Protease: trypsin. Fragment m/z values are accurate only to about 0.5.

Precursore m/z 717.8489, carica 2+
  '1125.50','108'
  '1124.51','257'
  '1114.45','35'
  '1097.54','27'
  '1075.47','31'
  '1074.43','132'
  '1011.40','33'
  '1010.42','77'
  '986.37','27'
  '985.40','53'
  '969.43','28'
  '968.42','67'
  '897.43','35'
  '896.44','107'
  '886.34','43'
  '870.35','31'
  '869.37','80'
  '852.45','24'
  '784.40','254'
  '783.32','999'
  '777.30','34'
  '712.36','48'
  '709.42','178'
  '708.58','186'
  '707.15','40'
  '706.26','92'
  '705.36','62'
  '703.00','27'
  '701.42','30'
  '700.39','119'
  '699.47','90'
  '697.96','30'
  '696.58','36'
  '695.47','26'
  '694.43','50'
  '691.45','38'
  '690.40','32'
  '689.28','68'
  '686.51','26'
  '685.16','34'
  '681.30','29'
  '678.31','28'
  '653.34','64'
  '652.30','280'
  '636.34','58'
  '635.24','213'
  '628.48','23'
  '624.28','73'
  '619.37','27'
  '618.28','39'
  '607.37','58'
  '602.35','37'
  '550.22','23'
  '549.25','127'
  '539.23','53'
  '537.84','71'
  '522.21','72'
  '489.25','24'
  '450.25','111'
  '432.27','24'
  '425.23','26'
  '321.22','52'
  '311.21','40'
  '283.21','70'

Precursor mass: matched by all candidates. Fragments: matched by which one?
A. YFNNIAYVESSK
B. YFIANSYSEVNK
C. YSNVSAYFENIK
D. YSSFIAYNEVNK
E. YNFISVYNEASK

The answer is YFNNIAYVESSK, option A. Matched b and y ions stand at 16 for A, 7 for B, 1 for C, 5 for D and 5 for E.

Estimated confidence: almost certain
Ions assigned: a2 283.21 | b2 311.21 | y3 321.22 | b3 425.23 | y4-H2O 432.27 | y4 450.25 | b4-NH3 522.21 | b4 539.23 | y5 549.25 | y5 isotope 550.22 | a5 624.28 | b5-NH3 635.24 | b5 652.30 | b5 isotope 653.34 | b6-H2O 705.36 | b6-NH3 706.26 | b6-NH3 isotope 707.15 | prec-H2O 2+ 708.58 | y6 712.36 | y7 783.32 | y7 isotope 784.40 | b7-NH3 869.37 | b7-NH3 isotope 870.35 | b7 886.34 | y8 896.44 | y8 isotope 897.43 | b8-NH3 968.42 | b8-NH3 isotope 969.43 | b8 985.40 | b8 isotope 986.37 | y9 1010.42 | y9 isotope 1011.40 | b9-NH3 1097.54 | b9 1114.45 | y10 1124.51 | y10 isotope 1125.50